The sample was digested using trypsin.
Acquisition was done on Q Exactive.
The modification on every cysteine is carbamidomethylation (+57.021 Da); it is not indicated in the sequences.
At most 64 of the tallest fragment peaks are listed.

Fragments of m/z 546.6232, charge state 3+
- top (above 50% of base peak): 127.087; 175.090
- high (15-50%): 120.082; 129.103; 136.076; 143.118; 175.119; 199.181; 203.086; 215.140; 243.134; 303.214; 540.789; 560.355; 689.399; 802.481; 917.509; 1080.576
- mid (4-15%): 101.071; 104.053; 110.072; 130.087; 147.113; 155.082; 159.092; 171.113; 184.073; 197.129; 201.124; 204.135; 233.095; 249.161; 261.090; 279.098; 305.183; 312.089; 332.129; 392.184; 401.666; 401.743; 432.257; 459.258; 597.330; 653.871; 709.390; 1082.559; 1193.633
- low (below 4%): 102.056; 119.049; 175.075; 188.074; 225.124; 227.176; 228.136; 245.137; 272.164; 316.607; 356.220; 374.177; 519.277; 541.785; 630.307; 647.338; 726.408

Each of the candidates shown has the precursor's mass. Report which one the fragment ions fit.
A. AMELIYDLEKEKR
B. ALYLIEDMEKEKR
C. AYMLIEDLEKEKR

Choice A, AMELIYDLEKEKR.

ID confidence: 99%
Peak labels: 102.056 imm E | 104.053 imm M | 136.076 imm Y | 175.090 a2 | 175.119 y1 | 199.181 int. LI-CO | 203.086 b2 | 215.140 int. EL-CO | 225.124 int. EL-H2O | 227.176 int. LI | 233.095 int. ME-CO | 243.134 int. EL | 261.090 int. ME | 272.164 y4-NH3(2+) | 279.098 int. YD | 303.214 y2 | 332.129 b3 | 356.220 int. ELI | 374.177 int. MEL | 392.184 int. IYD | 401.743 y6(2+) | 432.257 y3 | 459.258 y7(2+) | 540.789 y8(2+) | 560.355 y4 | 597.330 y9(2+) | 653.871 y10(2+) | 689.399 y5 | 709.390 y11-H2O(2+) | 802.481 y6 | 917.509 y7 | 1080.576 y8